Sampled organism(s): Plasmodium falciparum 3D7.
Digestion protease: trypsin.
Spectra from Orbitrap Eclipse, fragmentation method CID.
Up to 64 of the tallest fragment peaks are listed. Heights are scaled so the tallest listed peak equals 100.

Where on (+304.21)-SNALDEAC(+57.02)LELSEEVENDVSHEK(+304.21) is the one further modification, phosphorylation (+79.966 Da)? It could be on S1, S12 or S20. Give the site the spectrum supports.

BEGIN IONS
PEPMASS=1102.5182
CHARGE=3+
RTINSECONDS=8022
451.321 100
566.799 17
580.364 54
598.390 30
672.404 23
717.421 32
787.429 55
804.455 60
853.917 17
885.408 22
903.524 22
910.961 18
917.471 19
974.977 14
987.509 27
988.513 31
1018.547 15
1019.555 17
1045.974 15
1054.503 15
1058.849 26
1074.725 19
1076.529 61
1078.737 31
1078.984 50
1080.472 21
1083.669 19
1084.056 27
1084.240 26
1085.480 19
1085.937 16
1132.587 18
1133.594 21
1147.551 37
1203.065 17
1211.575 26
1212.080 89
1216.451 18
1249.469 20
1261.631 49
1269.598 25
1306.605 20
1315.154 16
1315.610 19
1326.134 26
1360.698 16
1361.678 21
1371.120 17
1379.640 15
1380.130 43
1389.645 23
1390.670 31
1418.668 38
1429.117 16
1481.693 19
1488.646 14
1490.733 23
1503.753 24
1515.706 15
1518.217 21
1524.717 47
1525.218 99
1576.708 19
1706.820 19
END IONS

Result: site S1, (+304.21)-S(+79.97)NALDEAC(+57.02)LELSEEVENDVSHEK(+304.21). Evidence: b5+ at 885.408 and b7+ at 1085.480. Fits S1. Does not fit S12. On the basis of y4+ at 804.455, b5+ at 885.408 and y8+ at 1261.631, the site that fits is S1, not S20.

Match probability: 99%
Assignments:
451.321: y1+
804.455: y4+
787.429: b5-H3PO4+
580.364: y2+
1261.631: y8+
1147.551: b8-H3PO4+
717.421: y3+
988.513: b7-H3PO4+ 13C
987.509: b7-H3PO4+
1389.645: b10-H3PO4+
672.404: b4-H3PO4+
885.408: b5+
903.524: y5+
1133.594: y7+ 13C
1085.480: b7+
1132.587: y7+
566.799: y7++
1019.555: y6+ 13C
1360.698: y9+
1018.547: y6+